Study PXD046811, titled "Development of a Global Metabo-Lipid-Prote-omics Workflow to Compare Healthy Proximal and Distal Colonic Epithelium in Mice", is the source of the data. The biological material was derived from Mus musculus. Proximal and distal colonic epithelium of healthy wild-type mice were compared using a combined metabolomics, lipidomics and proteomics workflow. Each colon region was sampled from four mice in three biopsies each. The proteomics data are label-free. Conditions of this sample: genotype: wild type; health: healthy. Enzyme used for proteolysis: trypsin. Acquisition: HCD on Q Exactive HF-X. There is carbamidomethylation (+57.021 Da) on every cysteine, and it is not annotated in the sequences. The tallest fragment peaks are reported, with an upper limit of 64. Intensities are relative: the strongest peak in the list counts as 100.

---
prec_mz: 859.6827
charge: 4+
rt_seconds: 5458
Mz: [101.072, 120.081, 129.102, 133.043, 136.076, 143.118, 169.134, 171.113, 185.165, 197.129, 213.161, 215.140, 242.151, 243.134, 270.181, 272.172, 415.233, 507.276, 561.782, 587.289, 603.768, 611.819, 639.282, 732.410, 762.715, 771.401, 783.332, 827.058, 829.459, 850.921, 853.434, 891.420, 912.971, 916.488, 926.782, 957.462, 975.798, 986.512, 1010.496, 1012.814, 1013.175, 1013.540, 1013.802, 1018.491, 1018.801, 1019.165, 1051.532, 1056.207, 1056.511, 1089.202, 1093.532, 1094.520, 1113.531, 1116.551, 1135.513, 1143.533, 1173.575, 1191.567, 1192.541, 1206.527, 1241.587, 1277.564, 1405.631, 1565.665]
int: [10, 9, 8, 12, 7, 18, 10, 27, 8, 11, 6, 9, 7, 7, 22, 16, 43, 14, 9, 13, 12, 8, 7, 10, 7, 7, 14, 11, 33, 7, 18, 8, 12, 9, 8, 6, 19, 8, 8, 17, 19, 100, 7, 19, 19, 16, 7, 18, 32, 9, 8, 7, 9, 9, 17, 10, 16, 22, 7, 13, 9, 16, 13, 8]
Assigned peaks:
101.07: Q immonium
120.08: F immonium
143.12: a2
171.11: b2
270.18: b3
912.97: y16(2+)
926.78: y24(3+)
975.80: y25(3+)
986.51: y17(2+)
1018.49: y26(3+)
1089.20: y28(3+)
1116.55: y19(2+)
Likeliest peptide: VAVIQFSEDSKMEFPLNAHFSKDEVQNAVR
Est. probability: 0.90
Competing matches: none
Elemental formula: C152H235N41O48S
Error: +2.6 ppm
Intensity explained: 19%
Source protein: Collagen alpha-3(VI) chain (Col6a3, E9PWQ3)
Location: 1268-1297
Organism: Mus musculus
Stretches of unproven order: V1-A2, S7-K11, M12-E13, P15-R30
Probably co-isolated: GIFCHYLEDAAQCPSPPSYIPR, 3+, precursor 860.07. Ions: y2 272.17, y6 732.41, y7 829.46, b7 891.42, y8 916.49, y9 1013.54, y10 1173.58, b10 1206.53, b11 1277.56, b12 1405.63